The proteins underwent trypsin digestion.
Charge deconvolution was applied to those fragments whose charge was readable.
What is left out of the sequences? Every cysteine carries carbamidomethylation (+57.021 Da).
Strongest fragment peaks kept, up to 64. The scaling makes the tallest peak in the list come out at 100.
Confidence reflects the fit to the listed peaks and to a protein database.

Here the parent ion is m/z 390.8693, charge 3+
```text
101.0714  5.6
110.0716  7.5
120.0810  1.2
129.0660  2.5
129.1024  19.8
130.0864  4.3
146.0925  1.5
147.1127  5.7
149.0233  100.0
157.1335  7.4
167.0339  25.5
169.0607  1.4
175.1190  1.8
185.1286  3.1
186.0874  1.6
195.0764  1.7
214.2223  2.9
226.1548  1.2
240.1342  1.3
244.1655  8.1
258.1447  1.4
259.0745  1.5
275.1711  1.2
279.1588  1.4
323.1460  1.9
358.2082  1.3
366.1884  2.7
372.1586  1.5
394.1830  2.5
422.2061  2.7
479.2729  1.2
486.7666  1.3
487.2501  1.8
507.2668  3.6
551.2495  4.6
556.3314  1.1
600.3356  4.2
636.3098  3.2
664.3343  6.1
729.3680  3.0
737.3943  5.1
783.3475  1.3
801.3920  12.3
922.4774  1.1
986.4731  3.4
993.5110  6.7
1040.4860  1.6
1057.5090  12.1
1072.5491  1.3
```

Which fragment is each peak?
y1 +K = 147.11, y2 +Q = 275.17, y3 +M(+15.99) = 422.21, y4 +E = 551.25, y5 +L = 664.33, y6 +H = 801.39, y8 +GQ = 986.47, y9 +A = 1057.51, b2 +IA = 185.13, b5 +GQH = 507.27, y1-H2O = 129.10, y1-NH3 = 130.09, y2-NH3 = 258.14, y3-CH4SO = 358.21, y4-CH4SO = 487.25, y5-CH4SO = 600.34, y6-CH4SO = 737.39, y8-CH4SO = 922.48, y9-CH4SO = 993.51, y9-NH3 = 1040.49, a2 = 157.13, a5 = 479.27, internal GQH = 323.15, internal AGQH = 394.18, immonium Q = 101.07, immonium H = 110.07

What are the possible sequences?
#1 IAGQHLEM(+15.99)QK - 99%

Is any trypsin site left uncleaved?
The peptide contains none.